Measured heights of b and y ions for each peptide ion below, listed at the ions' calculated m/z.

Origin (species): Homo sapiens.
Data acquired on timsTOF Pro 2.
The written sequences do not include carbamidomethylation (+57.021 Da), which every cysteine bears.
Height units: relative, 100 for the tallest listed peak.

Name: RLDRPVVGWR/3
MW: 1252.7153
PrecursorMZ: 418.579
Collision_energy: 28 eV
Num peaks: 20
270.192 59 b2+
271.164 73 b4++
319.690 55 b5++
357.208 81 y6++
361.198 14 y2+
369.224 33 b6++
385.219 94 b3+
418.220 73 y3+
418.759 53 b7++
435.259 69 y7++
447.269 94 b8++
492.772 69 y8++
517.288 96 y4+
540.309 19 b9++
541.320 47 b4+
549.314 100 y9++
616.357 75 y5+
713.409 86 y6+
737.442 54 b6+
893.532 79 b8+

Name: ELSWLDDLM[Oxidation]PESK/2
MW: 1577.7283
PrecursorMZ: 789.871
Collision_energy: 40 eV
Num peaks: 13
330.166 44 b3+
363.187 83 y3+
460.240 57 y4+
607.276 89 y5+
629.329 42 b5+
720.360 41 y6+
744.356 41 b6+
835.387 57 y7+
859.383 61 b7+
950.414 100 y8+
1063.498 56 y9+
1249.577 21 y10+
1336.609 8 y11+

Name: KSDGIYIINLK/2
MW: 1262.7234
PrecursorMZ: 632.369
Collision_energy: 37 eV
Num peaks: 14
374.240 30 y3+
487.324 47 y4+
501.267 47 b5+
600.408 100 y5+
664.330 43 b6+
763.471 78 y6+
777.414 60 b7+
876.555 41 y7+
890.498 22 b8+
933.577 16 y8+
1004.541 44 b9+
1048.604 70 y9+
1117.625 34 b10+
1135.636 30 y10+

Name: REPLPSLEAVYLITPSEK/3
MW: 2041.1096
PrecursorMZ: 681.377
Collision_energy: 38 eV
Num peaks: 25
363.187 21 y3+
383.204 49 b3+
460.240 60 y4+
461.753 36 b8++
496.288 53 b4+
497.272 53 b9++
546.806 37 b10++
561.288 100 y5+
628.338 19 b11++
674.372 45 y6+
680.373 33 b6+
681.879 32 y12++
787.456 45 y7+
793.457 29 b7+
840.472 70 b15++
922.499 13 b8+
948.509 28 b17++
950.519 43 y8+
993.536 37 b9+
1049.588 64 y9+
1092.605 41 b10+
1120.625 41 y10+
1249.667 11 y11+
1255.668 41 b11+
1368.752 13 b12+

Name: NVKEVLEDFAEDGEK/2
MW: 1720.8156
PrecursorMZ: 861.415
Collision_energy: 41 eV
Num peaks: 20
333.177 61 y3+
342.214 49 b3+
448.204 66 y4+
471.256 92 b4+
570.325 49 b5+
577.246 72 y5+
648.284 40 y6+
683.409 71 b6+
795.352 54 y7+
812.451 100 b7+
910.379 46 y8+
927.478 32 b8+
1039.422 87 y9+
1074.547 50 b9+
1152.505 49 y10+
1251.574 71 y11+
1274.626 8 b11+
1380.617 41 y12+
1389.653 21 b12+
1508.712 21 y13+

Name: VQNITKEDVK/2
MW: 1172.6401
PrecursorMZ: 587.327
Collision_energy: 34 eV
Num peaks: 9
228.134 49 b2+
490.251 35 y4+
618.346 24 y5+
719.393 100 y6+
832.477 58 y7+
928.473 36 b8+
946.520 41 y8+
1027.542 32 b9+
1074.579 31 y9+

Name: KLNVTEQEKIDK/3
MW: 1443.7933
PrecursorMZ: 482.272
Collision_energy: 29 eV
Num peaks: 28
242.186 25 b2+
262.140 47 y2+
278.676 64 b5++
316.684 21 y5++
343.198 68 b6++
356.229 37 b3+
375.224 23 y3+
445.235 18 y7++
455.298 100 b4+
495.759 31 y8++
503.319 50 y4+
535.796 39 b9++
545.293 35 y9++
556.345 38 b5+
592.338 30 b10++
602.314 29 y10++
632.361 64 y5+
649.851 48 b11++
658.856 75 y11++
685.388 41 b6+
760.420 33 y6+
813.446 25 b7+
889.463 46 y7+
942.489 13 b8+
990.510 43 y8+
1070.584 7 b9+
1089.579 19 y9+
1203.622 9 y10+

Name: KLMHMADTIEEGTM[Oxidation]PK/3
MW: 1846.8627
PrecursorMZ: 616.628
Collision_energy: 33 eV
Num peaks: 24
244.166 87 y2+
356.685 86 b6++
391.201 87 y3+
404.181 35 y7++
414.199 74 b7++
464.723 72 b8++
492.249 100 y4+
510.286 59 b4+
521.265 23 b9++
549.270 70 y5+
585.786 58 b10++
641.326 9 b5+
678.313 70 y6+
712.363 31 b6+
729.342 62 b13++
803.849 65 y14++
807.355 80 y7+
827.390 22 b7+
860.391 65 y15++
920.439 81 y8+
928.438 61 b8+
1041.522 40 b9+
1170.565 18 b10+
1338.592 55 y12+

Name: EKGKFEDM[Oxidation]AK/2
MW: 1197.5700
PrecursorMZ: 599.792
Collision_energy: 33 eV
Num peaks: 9
365.185 100 y3+
443.261 72 b4+
480.212 87 y4+
609.255 67 y5+
756.323 27 y6+
834.399 43 b7+
884.418 50 y7+
941.440 48 y8+
1052.472 74 b9+

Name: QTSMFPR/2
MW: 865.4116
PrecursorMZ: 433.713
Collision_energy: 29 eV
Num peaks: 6
230.114 100 b2+
272.172 34 y2+
419.240 31 y3+
550.281 34 y4+
637.313 91 y5+
738.360 43 y6+

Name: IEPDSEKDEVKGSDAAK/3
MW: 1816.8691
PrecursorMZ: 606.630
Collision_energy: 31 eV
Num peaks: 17
289.187 100 y3+
404.214 66 y4+
491.246 30 y5+
548.267 34 y6+
638.823 30 y12++
671.288 74 b6+
676.362 46 y7+
682.339 62 y13++
739.852 37 y14++
765.352 16 b14++
775.431 33 y8+
788.378 95 y15++
799.383 34 b7+
852.900 43 y16++
904.473 16 y9+
1019.500 7 y10+
1147.595 41 y11+

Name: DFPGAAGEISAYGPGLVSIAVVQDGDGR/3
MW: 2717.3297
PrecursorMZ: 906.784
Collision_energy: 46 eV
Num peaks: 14
488.214 83 b5+
559.251 100 b6+
647.274 45 y6+
745.315 57 b8+
746.343 76 y7+
845.411 36 y8+
858.399 66 b9+
916.448 35 y9+
1016.468 33 b11+
1116.564 41 y11+
1179.532 25 b12+
1215.633 49 y12+
1503.711 50 b16+
1539.812 55 y16+

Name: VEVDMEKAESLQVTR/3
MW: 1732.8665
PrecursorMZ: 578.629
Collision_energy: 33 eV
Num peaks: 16
443.214 68 b4+
451.718 17 b8++
503.294 49 y4+
516.296 61 y9++
580.817 83 y10++
616.378 59 y5+
646.337 52 y11++
703.410 43 y6+
703.851 91 y12++
753.385 100 y13++
817.906 50 y14++
832.452 60 y7+
903.489 80 y8+
1031.584 65 y9+
1160.627 24 y10+
1291.667 28 y11+